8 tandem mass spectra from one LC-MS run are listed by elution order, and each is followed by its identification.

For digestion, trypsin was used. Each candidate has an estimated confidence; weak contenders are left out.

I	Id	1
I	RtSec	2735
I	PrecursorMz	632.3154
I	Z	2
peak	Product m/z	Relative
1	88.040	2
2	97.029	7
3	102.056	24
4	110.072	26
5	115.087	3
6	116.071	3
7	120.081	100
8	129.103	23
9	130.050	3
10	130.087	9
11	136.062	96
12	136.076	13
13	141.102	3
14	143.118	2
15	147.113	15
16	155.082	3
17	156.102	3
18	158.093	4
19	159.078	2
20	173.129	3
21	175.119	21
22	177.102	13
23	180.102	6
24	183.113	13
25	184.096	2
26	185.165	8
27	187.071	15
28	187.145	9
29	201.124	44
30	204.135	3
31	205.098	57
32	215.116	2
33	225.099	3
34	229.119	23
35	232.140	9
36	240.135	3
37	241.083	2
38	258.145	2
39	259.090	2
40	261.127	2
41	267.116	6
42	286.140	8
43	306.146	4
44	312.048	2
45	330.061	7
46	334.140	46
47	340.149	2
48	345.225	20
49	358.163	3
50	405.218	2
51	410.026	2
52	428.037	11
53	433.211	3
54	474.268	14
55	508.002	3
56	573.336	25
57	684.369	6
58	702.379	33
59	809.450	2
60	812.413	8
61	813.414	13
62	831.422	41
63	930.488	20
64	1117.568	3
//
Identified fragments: y1 +R 175.119 | y2 +G 232.140 | y3 +L 345.225 | y4 +E 474.268 | y5 +V 573.336 | y6 +E 702.379 | y7 +E 831.422 | y8 +V 930.488 | b2 +FG 205.098 | b3 +E 334.140 | b4 +V 433.211 | y1-NH3 158.093 | y2-NH3 215.116 | y6-H2O 684.369 | y7-H2O 813.414 | a2 177.102 | a3 306.146 | internal GE-CO 159.078 | internal GE 187.071 | internal EV-CO 201.124 | internal EV 229.119 | internal GEV 286.140 | internal EVE-H2O 340.149 | internal EVE 358.163 | immonium E 102.056 | immonium F 120.081
Rank 1: FGEVEEVELGR
ID confidence: 99%
Other contenders: none
Elemental formula: C55H86N14O20; Calculated monoisotopic mass: 1262.6143 Da; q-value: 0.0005; Order not shown by the fragments: F1-G2

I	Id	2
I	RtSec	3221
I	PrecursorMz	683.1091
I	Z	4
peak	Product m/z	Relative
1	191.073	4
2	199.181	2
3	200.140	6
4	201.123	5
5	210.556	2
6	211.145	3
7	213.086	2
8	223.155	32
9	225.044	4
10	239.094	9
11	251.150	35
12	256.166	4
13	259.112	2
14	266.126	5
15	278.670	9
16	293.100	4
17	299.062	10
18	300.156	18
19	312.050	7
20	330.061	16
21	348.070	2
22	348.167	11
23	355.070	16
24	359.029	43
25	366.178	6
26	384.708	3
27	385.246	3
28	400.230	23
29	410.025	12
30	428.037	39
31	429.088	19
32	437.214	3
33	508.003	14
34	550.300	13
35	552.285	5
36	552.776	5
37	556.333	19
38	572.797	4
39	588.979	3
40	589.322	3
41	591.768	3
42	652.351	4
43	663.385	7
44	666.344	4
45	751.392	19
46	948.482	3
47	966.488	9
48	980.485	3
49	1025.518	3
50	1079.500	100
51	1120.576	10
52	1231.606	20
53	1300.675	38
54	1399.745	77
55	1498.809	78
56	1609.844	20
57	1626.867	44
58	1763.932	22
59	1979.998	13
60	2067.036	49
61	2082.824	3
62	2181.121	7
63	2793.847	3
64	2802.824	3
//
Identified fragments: y4 400.230 | y5 +R 556.333 | y5++ 278.670 | y7++ +PD 384.708 | y10++ +FTQ 572.797 | y12 +GV 1300.675 | y13 +V 1399.745 | y14 +V 1498.809 | y15 +Q 1626.867 | y16 +H 1763.932 | y18 +SE 1979.998 | y19 +S 2067.036 | b2 +HL 251.150 | b3 +D 366.178 | b4 +A 437.214 | b5 +L 550.300 | b6 +L 663.385 | b9 +SSE 966.488 | b11 +HQ 1231.606 | y7-NH3 751.392 | y9-NH3 980.485 | y15-NH3 1609.844 | y19-NH3++ 1025.518 | b3-H2O 348.167 | b9-H2O 948.482 | a2 223.155 | internal LS 201.123 | internal PD 213.086 | internal VVG 256.166 | internal HQ 266.126 | internal LDA 300.156 | internal ALLS 385.246
Rank 1: HLDALLSSEHQVVGVFTQPDRPAGR
ID confidence: 99%
Other contenders: none
Elemental formula: C119H189N37O37; Calculated monoisotopic mass: 2728.4045 Da; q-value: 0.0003; Order not shown by the fragments: H1-L2, S8-E9, G14-V15, F16-Q18, P19-D20, P22-R25

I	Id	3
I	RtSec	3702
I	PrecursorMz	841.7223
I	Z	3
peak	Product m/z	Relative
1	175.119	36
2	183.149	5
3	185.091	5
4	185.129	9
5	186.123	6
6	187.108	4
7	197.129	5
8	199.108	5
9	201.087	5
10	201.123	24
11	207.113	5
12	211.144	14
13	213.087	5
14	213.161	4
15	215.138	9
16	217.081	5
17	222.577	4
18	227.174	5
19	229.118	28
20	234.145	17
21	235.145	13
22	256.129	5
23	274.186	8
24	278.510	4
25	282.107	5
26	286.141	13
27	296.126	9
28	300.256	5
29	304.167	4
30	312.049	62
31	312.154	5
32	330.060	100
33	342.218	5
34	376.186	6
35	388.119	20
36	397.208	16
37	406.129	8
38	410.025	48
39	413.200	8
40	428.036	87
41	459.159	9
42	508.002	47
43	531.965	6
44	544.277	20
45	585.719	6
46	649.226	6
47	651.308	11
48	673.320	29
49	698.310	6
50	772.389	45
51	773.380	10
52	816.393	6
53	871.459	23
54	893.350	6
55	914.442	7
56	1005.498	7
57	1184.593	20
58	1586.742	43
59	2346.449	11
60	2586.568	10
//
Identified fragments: y2 +SK 234.145 | y3 +Y 397.208 | y3++ 199.108 | y4 +F 544.277 | y5 +E 673.320 | y6 +V 772.389 | y7 +V 871.459 | y10 +PSE 1184.593 | b2 +AL 185.129
Rank 1: ALIEEM[Oxidation]ASAYEDPSEVVEFYSK
ID confidence: 90%
Other contenders: none
Elemental formula: C112H167N23O41S; Calculated monoisotopic mass: 2522.1411 Da; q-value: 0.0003; Order not shown by the fragments: A1-L2, I3-D12, P13-E15, S21-K22

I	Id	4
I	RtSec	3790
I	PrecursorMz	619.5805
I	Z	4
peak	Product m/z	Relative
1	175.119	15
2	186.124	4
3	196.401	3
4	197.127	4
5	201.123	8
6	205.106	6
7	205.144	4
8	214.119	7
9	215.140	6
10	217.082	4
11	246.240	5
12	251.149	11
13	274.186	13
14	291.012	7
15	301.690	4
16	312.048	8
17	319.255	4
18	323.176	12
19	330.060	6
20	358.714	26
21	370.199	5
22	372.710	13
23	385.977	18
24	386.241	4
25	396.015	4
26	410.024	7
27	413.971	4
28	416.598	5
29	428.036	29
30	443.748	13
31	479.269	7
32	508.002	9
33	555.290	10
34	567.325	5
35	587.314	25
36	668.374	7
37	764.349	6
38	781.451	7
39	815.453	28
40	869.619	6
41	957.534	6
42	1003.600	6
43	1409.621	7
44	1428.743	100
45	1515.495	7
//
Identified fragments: y5 555.290 | y6 +L 668.374 | y7 +L 781.451 | b2 +HL 251.149 | b6++ 323.176 | b7++ +V 372.710 | b8 +A 815.453 | b9++ +A 443.748 | b10 +A 957.534 | b10++ 479.269 | y2-NH3 201.123 | b3-H2O 370.199 | internal AAA 214.119
Rank 1: HLHLSGVAAALSESSYALLEHAAK
ID confidence: 90%
Other contenders: none
Elemental formula: C110H175N31O34; Calculated monoisotopic mass: 2474.2918 Da; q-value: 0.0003; Order not shown by the fragments: H1-L2, H3-G6, L11-A17, E20-K24

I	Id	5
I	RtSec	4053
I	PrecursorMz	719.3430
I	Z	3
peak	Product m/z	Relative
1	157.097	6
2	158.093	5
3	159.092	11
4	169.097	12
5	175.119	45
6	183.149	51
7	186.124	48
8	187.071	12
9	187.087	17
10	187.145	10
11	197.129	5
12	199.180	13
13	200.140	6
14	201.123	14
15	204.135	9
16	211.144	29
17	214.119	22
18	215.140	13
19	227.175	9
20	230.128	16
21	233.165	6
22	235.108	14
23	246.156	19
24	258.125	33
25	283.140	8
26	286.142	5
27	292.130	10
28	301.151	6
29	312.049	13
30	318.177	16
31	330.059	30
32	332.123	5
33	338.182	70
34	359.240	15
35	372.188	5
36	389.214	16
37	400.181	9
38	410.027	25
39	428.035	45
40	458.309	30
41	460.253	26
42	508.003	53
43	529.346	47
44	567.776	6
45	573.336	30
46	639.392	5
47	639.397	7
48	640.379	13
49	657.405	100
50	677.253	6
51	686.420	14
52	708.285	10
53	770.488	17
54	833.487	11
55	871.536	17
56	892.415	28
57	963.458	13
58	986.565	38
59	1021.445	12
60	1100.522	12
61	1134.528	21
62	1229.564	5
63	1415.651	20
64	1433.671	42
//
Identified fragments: y2 +GK 204.135 | y3 +N 318.177 | y4 +A 389.214 | y5 +A 460.253 | y6 +L 573.336 | y7 +L 686.420 | y8 +F 833.487 | y2-H2O 186.124 | y3-NH3 301.151 | y4-NH3 372.188
Rank 1: STDGQDFDLDASAFLLAANGK
ID confidence: 90%
Other contenders: none
Elemental formula: C93H142N24O35; Calculated monoisotopic mass: 2155.0069 Da; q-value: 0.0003; Order not shown by the fragments: S1-A13, G20-K21
Probable second peptide in the scan: AWYQDEGYGVDTIQAVLAR (3+), giving y1 175.119 | y2 246.156 | b2 258.125 | y3 359.240 | y4 458.309 | y5 529.346 | y6 657.405 | y7 770.488 | y8 871.536 | y9 986.565

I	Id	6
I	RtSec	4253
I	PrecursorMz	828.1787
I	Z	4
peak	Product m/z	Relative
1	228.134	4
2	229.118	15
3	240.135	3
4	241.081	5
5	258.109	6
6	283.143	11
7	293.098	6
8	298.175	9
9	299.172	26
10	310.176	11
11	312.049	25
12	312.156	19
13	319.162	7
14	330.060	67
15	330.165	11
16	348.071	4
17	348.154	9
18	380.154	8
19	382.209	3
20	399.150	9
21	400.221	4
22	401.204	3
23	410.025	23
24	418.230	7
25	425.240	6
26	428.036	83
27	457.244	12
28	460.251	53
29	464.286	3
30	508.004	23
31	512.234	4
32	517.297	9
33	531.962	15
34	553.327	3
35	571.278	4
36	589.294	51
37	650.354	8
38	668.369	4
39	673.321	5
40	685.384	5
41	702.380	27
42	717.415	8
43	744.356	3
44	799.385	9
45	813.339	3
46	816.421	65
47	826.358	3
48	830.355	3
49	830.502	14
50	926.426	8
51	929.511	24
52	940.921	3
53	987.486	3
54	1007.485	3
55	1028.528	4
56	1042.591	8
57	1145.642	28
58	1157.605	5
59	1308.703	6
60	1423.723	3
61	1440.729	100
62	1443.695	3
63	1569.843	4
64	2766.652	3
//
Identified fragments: y4 460.251 | y5 +E 589.294 | y6 +L 702.380 | y7 +N 816.421 | y8 +L 929.511 | y9 +L 1042.591 | y10 +D 1157.605 | y13 +PAD 1440.729 | b3 +NAL 299.172 | b4 +T 400.221 | b7 +TLA 685.384 | y5-H2O 571.278 | y7-NH3 799.385 | y13-NH3 1423.723 | b4-H2O 382.209 | b7-NH3 668.369 | internal LN 228.134 | internal DL 229.118 | internal QE 258.109 | internal ESL-H2O 312.156 | internal ESL 330.165 | internal PADD 399.150 | internal PADDL 512.234
Rank 1: NALTTLALAQEESLGDNKPADDLLNLEGLDR
ID confidence: 90%
Other contenders: none
Elemental formula: C140H233N39O53; Calculated monoisotopic mass: 3308.6736 Da; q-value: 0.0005; Order not shown by the fragments: N1-L3, T5-A7, L8-K18, P19-D21, G28-R31

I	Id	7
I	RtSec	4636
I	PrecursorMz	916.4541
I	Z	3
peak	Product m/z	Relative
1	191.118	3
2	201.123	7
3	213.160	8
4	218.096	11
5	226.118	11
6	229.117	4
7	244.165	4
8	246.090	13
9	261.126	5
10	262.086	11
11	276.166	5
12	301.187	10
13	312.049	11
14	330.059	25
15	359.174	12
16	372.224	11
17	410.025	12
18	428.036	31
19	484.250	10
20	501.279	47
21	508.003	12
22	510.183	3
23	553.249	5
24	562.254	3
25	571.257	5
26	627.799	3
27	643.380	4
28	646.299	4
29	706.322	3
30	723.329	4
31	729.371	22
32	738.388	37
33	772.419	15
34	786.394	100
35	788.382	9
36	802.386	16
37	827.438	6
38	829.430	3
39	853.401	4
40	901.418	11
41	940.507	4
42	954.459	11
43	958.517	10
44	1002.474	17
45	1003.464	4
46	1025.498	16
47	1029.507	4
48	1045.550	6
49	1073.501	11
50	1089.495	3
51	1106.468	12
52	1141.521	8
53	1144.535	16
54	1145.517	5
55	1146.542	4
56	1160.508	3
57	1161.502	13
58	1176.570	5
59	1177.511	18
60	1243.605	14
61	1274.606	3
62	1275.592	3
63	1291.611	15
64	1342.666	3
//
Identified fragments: y2 +PK 244.165 | y3 +G 301.187 | y4 +A 372.224 | y7 +ASL 643.380 | y8 +E 772.419 | y10 +SV 958.517 | y11 +S 1045.550 | y13 +DM 1291.611 | b2 +QP 226.118 | b7 723.329 | y10-H2O 940.507 | y15-H2O++ 729.371 | b5-NH3 510.183 | b11-H2O 1141.521
Rank 1: QPGDEPVFTSTLALDMSSVEASLAGPK
ID confidence: 90%
Other contenders: none
Elemental formula: C119H191N29O43S; Calculated monoisotopic mass: 2746.3371 Da; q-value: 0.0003; Order not shown by the fragments: Q1-P2, G3-V7, F8-L14, D15-M16, S18-V19, A21-L23, P26-K27

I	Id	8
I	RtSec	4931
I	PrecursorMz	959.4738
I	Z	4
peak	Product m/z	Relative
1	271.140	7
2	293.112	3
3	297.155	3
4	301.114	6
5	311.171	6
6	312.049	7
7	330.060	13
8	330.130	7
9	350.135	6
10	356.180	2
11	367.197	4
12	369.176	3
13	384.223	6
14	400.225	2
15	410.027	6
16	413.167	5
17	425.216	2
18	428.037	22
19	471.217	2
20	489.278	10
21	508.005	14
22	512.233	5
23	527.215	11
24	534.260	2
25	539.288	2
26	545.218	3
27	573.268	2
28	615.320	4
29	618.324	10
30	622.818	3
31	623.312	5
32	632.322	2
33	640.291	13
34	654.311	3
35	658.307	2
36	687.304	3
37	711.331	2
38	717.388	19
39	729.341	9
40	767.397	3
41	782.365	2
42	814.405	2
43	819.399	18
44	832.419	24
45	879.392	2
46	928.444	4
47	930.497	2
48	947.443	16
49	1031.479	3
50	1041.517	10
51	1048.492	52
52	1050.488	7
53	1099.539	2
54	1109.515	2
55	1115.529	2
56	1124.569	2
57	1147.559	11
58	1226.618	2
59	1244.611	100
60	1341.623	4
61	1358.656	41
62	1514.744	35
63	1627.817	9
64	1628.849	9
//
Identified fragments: y4 489.278 | y5 +E 618.324 | y6 +V 717.388 | y7 +D 832.419 | y8 +D 947.443 | y9 +T 1048.492 | y10 +V 1147.559 | y11 +P 1244.611 | y12 +N 1358.656 | y14 +GV 1514.744 | y15 +I 1627.817 | b3 +DDV 330.130 | b5 +QS 545.218 | b6 +I 658.307 | b7 +A 729.341 | b9 +AQ 928.444 | b10 +I 1041.517 | y12-NH3 1341.623 | b5-H2O 527.215 | b6-H2O 640.291 | b7-H2O 711.331 | b8-H2O 782.365 | internal AAQ 271.140 | internal YE 293.112 | internal GAGD 301.114 | internal VNP 311.171 | internal YEG 350.135 | internal IAAQ 384.223
Rank 1: DDVQSIAAQIYEGLSFGAGDAVIGVNPVTDDVENLSR
ID confidence: 90%
Other contenders: none
Elemental formula: C165H260N44O61; Calculated monoisotopic mass: 3833.8596 Da; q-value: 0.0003; Order not shown by the fragments: D1-V3, Q4-S5, A8-Q9, Y11-V22, G24-V25, N34-R37